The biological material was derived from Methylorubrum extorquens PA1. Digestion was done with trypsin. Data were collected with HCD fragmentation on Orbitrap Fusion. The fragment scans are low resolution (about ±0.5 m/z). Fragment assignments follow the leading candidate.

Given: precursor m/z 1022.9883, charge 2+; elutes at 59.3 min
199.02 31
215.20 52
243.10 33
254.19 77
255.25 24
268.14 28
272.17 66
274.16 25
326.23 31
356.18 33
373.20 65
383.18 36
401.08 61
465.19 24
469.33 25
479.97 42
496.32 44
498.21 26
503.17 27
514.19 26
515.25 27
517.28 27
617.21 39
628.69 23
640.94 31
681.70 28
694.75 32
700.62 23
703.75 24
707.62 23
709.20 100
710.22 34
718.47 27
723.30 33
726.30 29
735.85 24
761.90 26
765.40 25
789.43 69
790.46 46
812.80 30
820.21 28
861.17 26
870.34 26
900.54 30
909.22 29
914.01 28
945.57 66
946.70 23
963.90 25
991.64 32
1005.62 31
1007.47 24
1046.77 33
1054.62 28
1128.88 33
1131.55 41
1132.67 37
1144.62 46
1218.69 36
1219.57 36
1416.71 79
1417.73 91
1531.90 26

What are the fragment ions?
373.20 y3+; 617.21 y5+; 718.47 y6+; 789.43 y7+; 945.57 y9+; 1131.55 y11+; 1218.69 y12+; 1416.71 y14+; 1531.90 y15+; 401.08 b4+; 514.19 b5+; 726.30 b7+; 383.18 b4-H2O+; 496.32 b5-H2O+; 254.19 b3-H2O+ or y2-H2O+; 272.17 y2+ or b3+; 946.70 y9+ M+1; 1132.67 y11+ M+1

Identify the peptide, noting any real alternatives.
GTLELDPTSGEGVATDETPR (very high, 99%)

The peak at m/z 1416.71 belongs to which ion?
m/z: 1416.71 | Ion: y14+ | Description: the last 14 residues (PTSGEGVATDETPR), charge 1+

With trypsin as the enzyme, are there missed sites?
No missed cleavages.

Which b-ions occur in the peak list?
b4, b5 and b7.